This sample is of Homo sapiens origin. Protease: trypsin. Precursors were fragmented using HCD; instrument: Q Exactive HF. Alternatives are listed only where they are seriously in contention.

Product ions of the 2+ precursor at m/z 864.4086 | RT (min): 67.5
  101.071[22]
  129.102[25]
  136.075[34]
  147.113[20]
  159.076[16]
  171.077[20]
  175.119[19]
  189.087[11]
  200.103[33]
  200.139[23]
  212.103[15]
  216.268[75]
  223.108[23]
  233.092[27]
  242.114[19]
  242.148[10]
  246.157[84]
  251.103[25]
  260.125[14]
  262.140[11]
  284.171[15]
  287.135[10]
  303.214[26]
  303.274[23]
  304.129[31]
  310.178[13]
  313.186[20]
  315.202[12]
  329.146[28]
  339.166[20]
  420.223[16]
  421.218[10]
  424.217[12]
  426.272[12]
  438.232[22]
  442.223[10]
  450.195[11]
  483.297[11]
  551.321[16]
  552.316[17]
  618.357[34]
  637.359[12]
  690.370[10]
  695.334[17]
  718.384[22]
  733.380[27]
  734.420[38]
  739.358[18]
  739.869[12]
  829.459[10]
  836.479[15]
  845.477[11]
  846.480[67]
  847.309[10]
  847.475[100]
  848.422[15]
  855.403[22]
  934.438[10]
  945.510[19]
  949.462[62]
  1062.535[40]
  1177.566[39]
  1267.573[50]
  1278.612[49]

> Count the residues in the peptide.
Number of residues: 15.

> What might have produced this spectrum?
YSAQTDITDDSLDRK
Match probability: 99%

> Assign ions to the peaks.
147.11 y1; 303.21 y2; 618.36 y5; 733.38 y6; 848.42 y7; 949.46 y8; 1062.54 y9; 1177.57 y10; 1278.61 y11; 739.36 y13^2+; 251.10 b2; 450.20 b4; 129.10 y1-H2O; 695.33 y12-NH3^2+; 233.09 b2-H2O; 304.13 b3-H2O; 223.11 a2; 855.40 prec-H2O^2+; 287.14 internal SAQ; 101.07 imm(Q); 136.08 imm(Y)

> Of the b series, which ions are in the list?
b2 and b4.

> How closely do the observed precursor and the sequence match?
Using the theoretical m/z of 864.4078, one obtains an error of +1.0 ppm.

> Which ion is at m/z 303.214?
m/z 303.214: y2, the last 2 residues (RK), charge 1+.

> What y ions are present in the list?
y1, y2, y5, y6, y7, y8, y9, y10, y11 and y13.